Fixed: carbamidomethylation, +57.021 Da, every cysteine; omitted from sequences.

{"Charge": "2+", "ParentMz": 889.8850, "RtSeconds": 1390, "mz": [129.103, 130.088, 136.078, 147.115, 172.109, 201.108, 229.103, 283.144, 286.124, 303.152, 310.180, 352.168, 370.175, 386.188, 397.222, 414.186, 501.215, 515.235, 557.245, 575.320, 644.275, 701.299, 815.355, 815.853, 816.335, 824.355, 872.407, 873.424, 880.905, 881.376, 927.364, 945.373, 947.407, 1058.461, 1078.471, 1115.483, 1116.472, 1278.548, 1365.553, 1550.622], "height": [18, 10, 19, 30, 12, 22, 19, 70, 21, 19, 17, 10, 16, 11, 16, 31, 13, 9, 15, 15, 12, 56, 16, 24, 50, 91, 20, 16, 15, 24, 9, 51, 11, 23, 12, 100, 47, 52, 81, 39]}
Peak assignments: [(1115.483, "y(10)"), (824.355, "y(15)²⁺"), (1365.553, "y(12)"), (283.144, "PGQ internal"), (701.299, "y(6)"), (1278.548, "y(11)"), (945.373, "y(8)"), (816.335, "y(7)"), (414.186, "b(4)"), (147.115, "y(1)"), (815.853, "y(15)-NH3²⁺"), (881.376, "precursor-NH3²⁺"), (1058.461, "y(9)"), (201.108, "a(2)"), (286.124, "b(3)"), (136.078, "imm(Y)"), (229.103, "b(2)"), (129.103, "y(1)-H2O"), (310.180, "y(2)"), (815.355, "y(15)-H2O²⁺"), (370.175, "PGQS internal"), (557.245, "y(4)"), (501.215, "b(5)"), (644.275, "y(5)"), (1078.471, "b(10)"), (386.188, "a(4)"), (130.088, "y(1)-NH3"), (927.364, "y(8)-H2O")]
Proposed peptides:
1. MPGQSYGLEDGSCSYK [high, 99%]
Mods: only the fixed ones
Theoretical neutral mass: 1777.7287 Da
Precursor error: +15.0 ppm
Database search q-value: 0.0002
Protein match: Heterogeneous nuclear ribonucleoprotein L (HNRNPL, P14866)
Neutral mass: 1777.755 Da

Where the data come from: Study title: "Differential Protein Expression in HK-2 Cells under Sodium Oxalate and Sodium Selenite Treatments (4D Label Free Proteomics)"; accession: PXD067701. Sample: Homo sapiens. Human proximal tubular HK-2 cells were exposed to sodium oxalate (with sodium selenite also studied) to investigate oxalate-induced injury and ferroptosis by label-free proteomics. These runs hold untreated HK-2 cells and sodium oxalate-treated cells, three replicates each. Conditions of this sample: strain: HK-2; material: cells. Proteolysis: trypsin. The fragmentation method was HCD, and the measurements were made on Q Exactive.